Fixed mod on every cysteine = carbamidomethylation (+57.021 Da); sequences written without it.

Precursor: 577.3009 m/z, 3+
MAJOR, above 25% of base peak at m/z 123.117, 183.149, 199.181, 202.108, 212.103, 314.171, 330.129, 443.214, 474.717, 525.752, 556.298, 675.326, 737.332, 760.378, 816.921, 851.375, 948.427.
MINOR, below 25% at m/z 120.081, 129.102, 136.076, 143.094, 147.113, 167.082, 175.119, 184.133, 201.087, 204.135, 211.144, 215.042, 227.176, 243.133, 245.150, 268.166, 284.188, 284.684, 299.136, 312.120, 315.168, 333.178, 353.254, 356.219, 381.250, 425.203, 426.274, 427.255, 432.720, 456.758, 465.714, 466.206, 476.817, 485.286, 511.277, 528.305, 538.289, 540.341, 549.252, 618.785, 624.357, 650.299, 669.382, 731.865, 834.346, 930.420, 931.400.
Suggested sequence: IIEAELIPNSTSEEGK (confidence 0.99)
Calculated monoisotopic mass: 1728.8782 Da
Mass error: +1.6 ppm
Cleavages seen: 13 of 15
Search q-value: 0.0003
Species: Ectocarpus siliculosus
Measured neutral mass: 1728.881 Da
Order not shown by the fragments: S12-E13
Identified fragments:
| m/z | ion |
|---|---|
| 147.113 | y1 |
| 204.135 | y2 |
| 333.178 | y3 |
| 549.252 | y5 |
| 650.299 | y6 |
| 737.332 | y7 |
| 851.375 | y8 |
| 948.427 | y9 |
| 474.717 | y9++ |
| 227.176 | b2 |
| 356.219 | b3 |
| 427.255 | b4 |
| 556.298 | b5 |
| 669.382 | b6 |
| 129.102 | y1-H2O |
| 315.168 | y3-H2O |
| 834.346 | y8-NH3 |
| 930.420 | y9-H2O |
| 931.400 | y9-NH3 |
| 465.714 | y9-H2O++ |
| 466.206 | y9-NH3++ |
| 538.289 | b5-H2O |
| 199.181 | a2 |
| 528.305 | a5 |
| 183.149 | IP-CO internal |
| 201.087 | EA internal |
| 211.144 | IP internal |
| 212.103 | PN internal |
| 243.133 | IE internal |
| 299.136 | PNS internal |
| 312.120 | EAE-H2O internal |
| 314.171 | IEA internal |
| 330.129 | EAE internal |
| 443.214 | IEAE internal |

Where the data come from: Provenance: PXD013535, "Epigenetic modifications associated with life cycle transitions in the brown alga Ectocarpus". The biological source of the sample is Ectocarpus siliculosus. Conditions of this sample: strain: Ec32; material: histones from isolated nuclei; extract: acid-extracted histones, SDS-PAGE gel band, protease digest. The peptides result from digestion with trypsin. Fragment spectra were generated by HCD and measured on Q Exactive HF-X.